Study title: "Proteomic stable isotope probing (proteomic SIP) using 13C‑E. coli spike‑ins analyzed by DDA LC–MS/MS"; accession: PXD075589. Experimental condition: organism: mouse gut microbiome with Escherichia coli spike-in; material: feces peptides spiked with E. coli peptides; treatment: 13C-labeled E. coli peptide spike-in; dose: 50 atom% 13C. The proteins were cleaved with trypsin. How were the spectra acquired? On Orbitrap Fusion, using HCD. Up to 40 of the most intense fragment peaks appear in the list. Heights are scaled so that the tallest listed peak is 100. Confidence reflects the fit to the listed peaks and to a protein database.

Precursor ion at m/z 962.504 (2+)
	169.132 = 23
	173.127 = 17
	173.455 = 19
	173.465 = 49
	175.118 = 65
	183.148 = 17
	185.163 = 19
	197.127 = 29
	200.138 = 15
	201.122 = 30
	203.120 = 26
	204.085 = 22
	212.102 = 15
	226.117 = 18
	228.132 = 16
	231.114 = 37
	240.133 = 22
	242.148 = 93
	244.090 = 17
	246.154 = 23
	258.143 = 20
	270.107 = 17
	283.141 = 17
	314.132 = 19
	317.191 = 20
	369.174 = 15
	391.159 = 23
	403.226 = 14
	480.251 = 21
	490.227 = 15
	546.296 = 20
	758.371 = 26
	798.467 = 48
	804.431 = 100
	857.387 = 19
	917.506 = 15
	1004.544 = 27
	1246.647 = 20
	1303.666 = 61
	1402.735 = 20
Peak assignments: 173.127 = a2, 175.118 = y1, 201.122 = b2, 240.133 = int. GTV-H2O, 246.154 = y2, 258.143 = int. GTV, 317.191 = y3, 480.251 = y4, 804.431 = y7, 917.506 = y8, 1004.544 = y9, 1246.647 = y11, 1303.666 = y12, 1402.735 = y13
Ranked matches: {"ISYGTVGNQSLPNLYAAR": "98%"}
PTMs: none
Elemental formula: C85H134N24O27
Calculated mass: 1922.9850 Da
Bonds covered: 11 of 17
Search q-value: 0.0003
Order taken from the database: I1-S2, Y3-T5, N8-Q9, P12-L14